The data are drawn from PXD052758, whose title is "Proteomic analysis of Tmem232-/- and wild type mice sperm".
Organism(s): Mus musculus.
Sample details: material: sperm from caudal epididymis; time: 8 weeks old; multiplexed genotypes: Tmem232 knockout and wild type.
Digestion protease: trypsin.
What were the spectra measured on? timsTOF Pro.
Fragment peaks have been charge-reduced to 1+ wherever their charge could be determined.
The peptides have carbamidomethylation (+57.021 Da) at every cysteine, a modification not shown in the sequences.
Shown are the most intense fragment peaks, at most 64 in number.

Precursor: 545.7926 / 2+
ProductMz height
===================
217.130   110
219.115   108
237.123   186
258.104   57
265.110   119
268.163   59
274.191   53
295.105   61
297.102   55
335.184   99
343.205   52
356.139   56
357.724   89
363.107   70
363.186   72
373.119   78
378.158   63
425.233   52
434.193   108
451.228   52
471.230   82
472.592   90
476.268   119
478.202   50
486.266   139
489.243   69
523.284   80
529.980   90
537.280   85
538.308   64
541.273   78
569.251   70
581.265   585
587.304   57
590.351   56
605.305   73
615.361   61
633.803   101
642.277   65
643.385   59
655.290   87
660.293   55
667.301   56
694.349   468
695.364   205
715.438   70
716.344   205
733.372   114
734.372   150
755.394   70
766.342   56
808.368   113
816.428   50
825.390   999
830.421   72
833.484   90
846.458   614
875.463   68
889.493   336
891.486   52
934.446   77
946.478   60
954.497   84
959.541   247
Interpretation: MLLQELSEK, high
Calculated mass: 1089.5740 Da | Precursor mass error: -3.1 ppm | Bonds covered: 6 of 8 | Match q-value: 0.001 | Source protein: Optineurin (Optn, Q8K3K8) | Residues: 424-432 | Organism: Mus musculus | Precursor neutral mass: 1089.571 Da
Fragment ions:
363.19  y3
476.27  y4
605.31  y5
733.37  y6
846.46  y7
959.54  y8
486.27  b4
587.30  y5-H2O
716.34  y6-NH3
537.28  precursor-NH3++